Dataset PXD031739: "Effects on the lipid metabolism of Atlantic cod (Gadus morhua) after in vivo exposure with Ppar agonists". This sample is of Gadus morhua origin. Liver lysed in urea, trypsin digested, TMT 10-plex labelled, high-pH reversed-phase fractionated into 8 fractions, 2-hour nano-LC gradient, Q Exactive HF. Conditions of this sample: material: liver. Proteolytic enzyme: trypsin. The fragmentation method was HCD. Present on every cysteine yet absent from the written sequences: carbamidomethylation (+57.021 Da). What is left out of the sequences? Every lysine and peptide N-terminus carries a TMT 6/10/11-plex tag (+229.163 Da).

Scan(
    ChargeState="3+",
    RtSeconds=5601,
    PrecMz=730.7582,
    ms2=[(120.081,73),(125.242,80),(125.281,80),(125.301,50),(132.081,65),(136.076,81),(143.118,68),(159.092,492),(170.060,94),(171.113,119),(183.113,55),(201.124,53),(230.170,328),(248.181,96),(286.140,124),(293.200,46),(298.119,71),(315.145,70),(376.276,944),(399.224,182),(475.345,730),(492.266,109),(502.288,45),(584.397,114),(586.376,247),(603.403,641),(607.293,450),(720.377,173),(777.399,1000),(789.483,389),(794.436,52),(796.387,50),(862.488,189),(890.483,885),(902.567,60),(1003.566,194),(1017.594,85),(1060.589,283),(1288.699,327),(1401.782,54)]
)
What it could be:
1. FDDIGILGLDLWQVK	99%
Modifications: only the fixed ones
Chemical formula: C98[13C]8H166N20[15N]2O27
Theoretical neutral mass: 2189.2502 Da
Mass error: +1.2 ppm
Bond coverage: 13 of 14
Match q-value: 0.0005
From protein: Calreticulin (A0A8C4ZGV9)
Location: 311-325
Organism: Gadus morhua
Precursor neutral mass: 2189.253 Da
Order not fixed by the main ion series: F1-D2
Fragment matches:
imm(F) 120.081
internal IG-CO 143.118
imm(W) 159.092
internal IG 171.113
intact tag 230.170
internal DIG 286.140
internal WQ 315.145
y1 376.276
internal DIGI 399.224
y2 475.345
b2 492.266
y3-NH3 586.376
y3 603.403
b3 607.293
b4 720.377
b5 777.399
y4 789.483
a6 862.488
b6 890.483
y5 902.567
b7 1003.566
y6 1017.594
b8 1060.589
b10 1288.699
b11 1401.782